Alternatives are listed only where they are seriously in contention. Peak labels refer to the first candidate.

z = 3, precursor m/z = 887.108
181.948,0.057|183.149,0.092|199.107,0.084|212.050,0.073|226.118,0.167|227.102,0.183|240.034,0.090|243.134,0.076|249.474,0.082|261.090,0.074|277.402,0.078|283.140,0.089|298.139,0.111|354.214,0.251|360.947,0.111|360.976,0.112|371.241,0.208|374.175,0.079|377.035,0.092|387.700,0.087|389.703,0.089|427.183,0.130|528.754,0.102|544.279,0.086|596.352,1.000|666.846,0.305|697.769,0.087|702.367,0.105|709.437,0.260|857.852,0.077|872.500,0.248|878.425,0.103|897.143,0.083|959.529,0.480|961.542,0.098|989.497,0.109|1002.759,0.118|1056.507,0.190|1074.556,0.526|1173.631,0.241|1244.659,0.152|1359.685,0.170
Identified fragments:
199.107 → a2
226.118 → internal-PQ
227.102 → b2
243.134 → internal-EL
261.090 → internal-ME
298.139 → b3
354.214 → y3-NH3
371.241 → y3
374.175 → internal-IME
427.183 → b4
528.754 → b9²⁺
596.352 → y5
709.437 → y6
872.500 → y7
959.529 → y8
1056.507 → b9
1074.556 → y9
1173.631 → y10
1244.659 → y11
1359.685 → y12
Suggested sequence: PEAEKQIMELMDAVDSYIPQPVR (prob. 0.99)
Mods: none
Matched intensity: 68%
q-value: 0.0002
Observed mass: 2658.302 Da
Peptide ends: one end was not made by the enzyme
Residues whose order the peaks leave open: P1-E2, K5-E9, L10-M11, P19-Q20, P21-R23

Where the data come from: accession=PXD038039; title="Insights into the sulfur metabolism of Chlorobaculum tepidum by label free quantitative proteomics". Taxonomy: Chlorobaculum tepidum TLS. Experimental condition: material: whole cell lysate; time: 40 hours post incubation. Proteolysis: trypsin. For these spectra the fragmentation method was HCD.